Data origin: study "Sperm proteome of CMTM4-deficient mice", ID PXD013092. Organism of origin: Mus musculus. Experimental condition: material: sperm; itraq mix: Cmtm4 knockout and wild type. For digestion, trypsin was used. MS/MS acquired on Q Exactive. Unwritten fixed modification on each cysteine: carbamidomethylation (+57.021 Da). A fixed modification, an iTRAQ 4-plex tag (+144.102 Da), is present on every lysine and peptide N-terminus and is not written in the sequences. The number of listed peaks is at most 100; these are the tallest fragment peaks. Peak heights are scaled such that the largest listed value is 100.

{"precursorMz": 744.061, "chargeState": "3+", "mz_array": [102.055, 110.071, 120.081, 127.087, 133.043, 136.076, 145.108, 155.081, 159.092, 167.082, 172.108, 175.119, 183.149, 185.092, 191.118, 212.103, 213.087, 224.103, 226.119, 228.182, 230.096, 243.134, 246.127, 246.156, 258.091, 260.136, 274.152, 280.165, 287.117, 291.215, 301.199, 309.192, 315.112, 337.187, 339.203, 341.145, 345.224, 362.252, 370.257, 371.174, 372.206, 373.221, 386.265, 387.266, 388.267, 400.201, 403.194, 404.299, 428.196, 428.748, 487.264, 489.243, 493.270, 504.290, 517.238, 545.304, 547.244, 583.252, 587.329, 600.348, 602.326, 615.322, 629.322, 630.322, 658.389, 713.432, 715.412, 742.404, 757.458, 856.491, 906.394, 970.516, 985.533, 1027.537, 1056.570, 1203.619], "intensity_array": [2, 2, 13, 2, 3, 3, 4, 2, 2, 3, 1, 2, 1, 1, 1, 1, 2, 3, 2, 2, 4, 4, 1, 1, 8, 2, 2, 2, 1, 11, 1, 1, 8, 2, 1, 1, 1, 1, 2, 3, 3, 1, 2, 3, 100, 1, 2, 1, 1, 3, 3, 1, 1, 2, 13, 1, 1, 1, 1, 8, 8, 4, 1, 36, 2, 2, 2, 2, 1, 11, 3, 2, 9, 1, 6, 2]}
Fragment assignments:
| m/z | ion |
|---|---|
| 291.215 | y1 +K |
| 388.267 | y2 +P |
| 600.348 | y4 +PD |
| 713.432 | y5 +L |
| 970.516 | y7 +PC |
| 1027.537 | y8 +G |
| 274.152 | b1 +E |
| 403.194 | b2 +E |
| 517.238 | b3 +N |
| 630.322 | b4 +L |
| 856.491 | b6 +LL |
| 985.533 | b7 +E |
| 1056.570 | b8 +A |
| 370.257 | y2-H2O |
| 246.156 | a1 |
| 489.243 | a3 |
| 602.326 | a4 |
| 127.087 | internal-GP-CO |
| 155.081 | internal-GP |
| 185.092 | internal-PD-CO |
| 213.087 | internal-PD |
| 230.096 | internal-PC-CO |
| 243.134 | internal-LE |
| 258.091 | internal-PC |
| 315.112 | internal-GPC |
| 371.174 | internal-PCL |
| 428.196 | internal-GPCL |
| 583.252 | internal-PCLPD |
| 102.055 | imm(E) |
| 120.081 | imm(F) |
| 133.043 | imm(C(cam)) |
| 145.108 | whole tag |
Peptide: EENLLLEAFGPCLPDPK
Confidence: almost certain
Modifications: only the fixed ones | Elemental formula: C95[13C]6H160N22[15N]2O30S | Calculated mass: 2229.1595 Da | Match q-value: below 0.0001 | Taxon: Mus musculus